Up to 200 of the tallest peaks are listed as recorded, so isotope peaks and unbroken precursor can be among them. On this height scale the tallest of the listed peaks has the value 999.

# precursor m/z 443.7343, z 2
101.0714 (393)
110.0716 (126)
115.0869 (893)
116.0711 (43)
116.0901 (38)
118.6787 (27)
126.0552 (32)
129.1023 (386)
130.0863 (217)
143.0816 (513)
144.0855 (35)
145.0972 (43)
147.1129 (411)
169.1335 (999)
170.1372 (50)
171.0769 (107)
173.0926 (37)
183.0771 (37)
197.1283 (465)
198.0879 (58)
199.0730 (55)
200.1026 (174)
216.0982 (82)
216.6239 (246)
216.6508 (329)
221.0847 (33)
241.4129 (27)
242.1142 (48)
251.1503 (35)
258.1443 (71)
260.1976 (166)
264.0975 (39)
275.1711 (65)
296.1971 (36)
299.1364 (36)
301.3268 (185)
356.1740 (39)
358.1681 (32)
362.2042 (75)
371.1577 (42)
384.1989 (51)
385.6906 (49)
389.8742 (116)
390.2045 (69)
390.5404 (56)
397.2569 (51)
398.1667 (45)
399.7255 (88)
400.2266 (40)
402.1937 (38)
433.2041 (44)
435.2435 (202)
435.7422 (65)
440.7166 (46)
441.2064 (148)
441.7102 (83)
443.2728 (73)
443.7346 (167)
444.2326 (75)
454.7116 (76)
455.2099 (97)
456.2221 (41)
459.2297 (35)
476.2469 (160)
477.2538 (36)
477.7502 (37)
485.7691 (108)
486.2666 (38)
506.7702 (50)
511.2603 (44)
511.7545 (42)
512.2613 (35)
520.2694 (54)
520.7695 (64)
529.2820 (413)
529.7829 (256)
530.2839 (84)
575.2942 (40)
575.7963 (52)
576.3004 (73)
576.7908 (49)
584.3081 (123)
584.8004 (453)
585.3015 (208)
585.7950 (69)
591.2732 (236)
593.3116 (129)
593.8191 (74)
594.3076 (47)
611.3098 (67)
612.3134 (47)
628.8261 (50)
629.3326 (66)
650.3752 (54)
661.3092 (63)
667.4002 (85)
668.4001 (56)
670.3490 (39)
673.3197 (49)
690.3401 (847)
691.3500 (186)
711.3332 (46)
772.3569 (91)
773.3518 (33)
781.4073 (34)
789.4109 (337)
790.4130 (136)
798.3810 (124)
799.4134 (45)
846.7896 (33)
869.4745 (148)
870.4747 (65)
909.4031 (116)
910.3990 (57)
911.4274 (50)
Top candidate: PVVDNSQK (high)
Mods: none; Precursor mass error: -1.7 ppm; Bond coverage: 7 of 7; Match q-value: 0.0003; Neutral mass: 885.454 Da; Specificity: one end was not made by the enzyme
Marked peaks:
Imm-Q 101.0714
y1-H2O 129.1023
y1-NH3 130.0863
y1 147.1129
a2 169.1335
a2 isotope 170.1372
b2 197.1283
y2-NH3 258.1443
y2 275.1711
b3 296.1971
y3 362.2042
precursor++ 443.7346
precursor++ isotope 444.2326
y4 476.2469
y4 isotope 477.2538
y5 591.2732
y6-NH3 673.3197
y6 690.3401
y6 isotope 691.3500
y7 789.4109
y7 isotope 790.4130

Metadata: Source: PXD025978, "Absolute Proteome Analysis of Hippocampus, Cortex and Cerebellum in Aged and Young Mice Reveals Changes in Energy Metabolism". Biological source: Mus musculus. Experimental condition: strain: C57BL/10J; extract: SDS lysate, MED FASP LysC and trypsin digest. The digestion used trypsin. Spectra were acquired by HCD fragmentation; the instrument was Q Exactive HF.